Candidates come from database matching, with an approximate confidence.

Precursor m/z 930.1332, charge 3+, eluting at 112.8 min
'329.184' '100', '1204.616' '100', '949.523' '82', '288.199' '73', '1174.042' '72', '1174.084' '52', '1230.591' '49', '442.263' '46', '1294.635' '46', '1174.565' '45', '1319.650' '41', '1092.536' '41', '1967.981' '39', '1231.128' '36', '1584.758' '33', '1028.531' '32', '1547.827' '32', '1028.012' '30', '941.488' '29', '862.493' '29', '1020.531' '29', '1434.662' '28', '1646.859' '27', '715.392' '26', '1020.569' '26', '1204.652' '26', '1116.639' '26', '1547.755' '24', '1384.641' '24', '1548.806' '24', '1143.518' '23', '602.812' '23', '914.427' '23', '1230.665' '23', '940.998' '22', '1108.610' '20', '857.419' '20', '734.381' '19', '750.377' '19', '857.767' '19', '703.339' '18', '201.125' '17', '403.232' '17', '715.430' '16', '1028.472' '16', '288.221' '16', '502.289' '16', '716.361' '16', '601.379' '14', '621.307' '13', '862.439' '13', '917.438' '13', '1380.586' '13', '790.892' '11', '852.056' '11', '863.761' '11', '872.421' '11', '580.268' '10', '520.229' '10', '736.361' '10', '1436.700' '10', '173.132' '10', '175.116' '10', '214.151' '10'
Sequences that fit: {"SIQIYESSPHVIDDPSASFNVVDLR": 0.99}
Modified residues: none | Theoretical neutral mass: 2787.3715 Da | Precursor mass error: +2.2 ppm | Matched intensity: 58% | Cleavages seen: 19 of 24 | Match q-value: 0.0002 | Source protein: STAM-binding protein A (D915_005906, A0A2H1C7W3) | Position in protein: 362-386 | Neutral mass: 2787.378 Da | Residues whose order the peaks leave open: S1-I2, S8-H10, P15-S16, F19-N20
Fragment annotation: 175.116 = y1; 201.125 = b2; 288.199 = y2; 329.184 = b3; 403.232 = y3; 442.263 = b4; 502.289 = y4; 601.379 = y5; 602.812 = y11^2; 621.307 = b11^2; 716.361 = b6-H2O; 734.381 = b6; 862.493 = y7; 949.523 = y8; 1020.531 = y9; 1028.012 = y19^2; 1028.472 = b19-H2O^2; 1092.536 = y20^2; 1174.084 = y21^2; 1204.616 = y11; 1230.591 = y22^2; 1294.635 = y23^2; 1319.650 = y12; 1434.662 = y13; 1547.755 = y14; 1584.758 = b14; 1646.859 = y15; 1967.981 = y18

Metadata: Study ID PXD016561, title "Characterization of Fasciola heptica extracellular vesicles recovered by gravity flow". The sample originates from Fasciola hepatica. Conditions of this sample: material: extracellular vesicles from excretory-secretory products; time: adult stage, 5 h culture; extract: gravity flow dialysis isolation. Proteins were digested with trypsin.